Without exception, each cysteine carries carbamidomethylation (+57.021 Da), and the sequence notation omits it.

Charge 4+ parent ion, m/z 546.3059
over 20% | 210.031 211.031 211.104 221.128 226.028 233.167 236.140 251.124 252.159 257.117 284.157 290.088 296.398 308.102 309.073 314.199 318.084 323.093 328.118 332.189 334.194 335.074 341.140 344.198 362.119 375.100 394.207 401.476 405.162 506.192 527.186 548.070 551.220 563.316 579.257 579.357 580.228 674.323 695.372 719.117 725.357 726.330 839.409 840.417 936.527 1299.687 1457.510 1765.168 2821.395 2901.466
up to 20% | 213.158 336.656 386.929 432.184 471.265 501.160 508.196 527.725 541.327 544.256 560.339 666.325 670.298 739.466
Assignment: RNDIPEAAASPPSLLSFLRK
Probability correct: 0.60
Could also be: another sequence or form, 0.40
Neutral mass: 2181.194 Da
Peak assignments: 579.357 y(10)++; 725.357 b(6)+

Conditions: The origin of the sample is Saccharomyces cerevisiae. Experimental condition: material: mitochondria. The protease used was trypsin. Source instrument: impact II. The software merged each recognised isotope cluster into one peak at charge 1.